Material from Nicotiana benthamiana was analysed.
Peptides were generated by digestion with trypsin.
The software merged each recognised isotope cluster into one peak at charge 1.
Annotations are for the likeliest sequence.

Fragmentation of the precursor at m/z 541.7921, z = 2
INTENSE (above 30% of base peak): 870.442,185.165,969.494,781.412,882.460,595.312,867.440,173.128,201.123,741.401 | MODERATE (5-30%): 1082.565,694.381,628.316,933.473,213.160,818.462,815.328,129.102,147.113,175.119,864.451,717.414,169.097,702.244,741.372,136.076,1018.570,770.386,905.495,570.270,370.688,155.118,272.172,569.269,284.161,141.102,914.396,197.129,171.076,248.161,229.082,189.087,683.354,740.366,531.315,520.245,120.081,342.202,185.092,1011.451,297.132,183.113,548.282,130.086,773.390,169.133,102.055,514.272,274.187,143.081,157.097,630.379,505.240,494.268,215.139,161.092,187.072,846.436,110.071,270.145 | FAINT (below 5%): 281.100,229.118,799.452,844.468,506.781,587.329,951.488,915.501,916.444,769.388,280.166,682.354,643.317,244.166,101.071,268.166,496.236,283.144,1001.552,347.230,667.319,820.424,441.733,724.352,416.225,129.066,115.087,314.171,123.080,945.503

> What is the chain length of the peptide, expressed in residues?
Its length is 10 residues.

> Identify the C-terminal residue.
Lysine [K].

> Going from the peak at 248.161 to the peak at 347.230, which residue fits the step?
That is a gap of 99.069, so it matches valine (V) (residue mass 99.068).

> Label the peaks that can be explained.
* 147.113 = y1
* 248.161 = y2
* 347.230 = y3
* 494.268 = y4
* 595.312 = y5
* 694.381 = y6
* 781.412 = y7
* 882.460 = y8
* 441.733 = y8²⁺
* 969.494 = y9
* 201.123 = b2
* 129.102 = y1-H2O
* 130.086 = y1-NH3
* 531.315 = y5-CH4SO
* 630.379 = y6-CH4SO
* 717.414 = y7-CH4SO
* 818.462 = y8-CH4SO
* 864.451 = y8-H2O
* 905.495 = y9-CH4SO
* 951.488 = y9-H2O
* 183.113 = b2-H2O
* 284.161 = b3-H2O
* 173.128 = a2

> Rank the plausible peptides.
LSTSVTM[+15.9949]VTK (high, 99%)

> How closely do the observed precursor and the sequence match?
Theoretical m/z = 541.7917, thus error = +0.7 ppm.

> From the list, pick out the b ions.
b2.

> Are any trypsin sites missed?
No, none.